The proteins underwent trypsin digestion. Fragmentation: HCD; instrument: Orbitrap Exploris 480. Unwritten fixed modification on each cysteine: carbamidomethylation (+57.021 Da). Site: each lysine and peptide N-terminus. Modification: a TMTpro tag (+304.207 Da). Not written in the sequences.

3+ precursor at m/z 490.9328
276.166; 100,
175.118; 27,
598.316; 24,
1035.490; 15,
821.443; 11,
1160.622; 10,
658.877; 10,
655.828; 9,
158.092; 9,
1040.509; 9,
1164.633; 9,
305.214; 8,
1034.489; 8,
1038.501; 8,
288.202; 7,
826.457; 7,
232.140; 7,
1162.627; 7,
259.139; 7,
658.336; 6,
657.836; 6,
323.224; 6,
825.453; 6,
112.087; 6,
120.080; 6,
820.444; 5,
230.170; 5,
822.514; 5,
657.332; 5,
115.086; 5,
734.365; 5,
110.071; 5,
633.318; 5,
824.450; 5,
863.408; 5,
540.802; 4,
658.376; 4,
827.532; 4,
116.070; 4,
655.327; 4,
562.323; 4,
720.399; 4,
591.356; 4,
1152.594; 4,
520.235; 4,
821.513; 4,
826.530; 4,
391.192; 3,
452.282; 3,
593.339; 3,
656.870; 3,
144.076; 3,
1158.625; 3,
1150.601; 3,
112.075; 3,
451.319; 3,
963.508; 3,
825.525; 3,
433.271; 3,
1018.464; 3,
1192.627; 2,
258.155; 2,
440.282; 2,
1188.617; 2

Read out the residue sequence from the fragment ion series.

Precursor m/z 490.9328, charge 3+, neutral mass 1469.777 Da.

y series from the C-terminal end, starting value H2O + H+ (19.018):
y1 175.118: +156.100 = R
y2 276.166: +101.048 = T
y3 391.192: +115.026 = D
y4 520.235: +129.043 = E
y5 633.318: +113.083 = L/I
y6 734.365: +101.047 = T
y7 863.408: +129.043 = E
From the final y ion to the full peptide (MH+): 607.38 = possibly F + R, after taking off the terminal +304.21

From these steps alone: [607.38]ETLEDTR. L is written for L/I.

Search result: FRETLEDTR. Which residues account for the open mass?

(+304.21)-FR weighs 607.377, for the gap of 607.38.
The whole peptide comes to 1469.780 Da, against 1469.777 measured.

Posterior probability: 99%
Fragment ions: 276.166 y2 | 175.118 y1 | 598.316 b7(2+) | 821.443 b4-NH3 | 158.092 y1-NH3 | 305.214 tag ion | 259.139 y2-NH3 | 112.087 immonium R-NH3 | 120.080 immonium F | 734.365 y6 | 633.318 y5 | 863.408 y7 | 540.802 b6(2+) | 720.399 b3-NH3 | 591.356 b2-NH3 | 520.235 y4 | 391.192 y3 | 452.282 b1 | 258.155 y2-H2O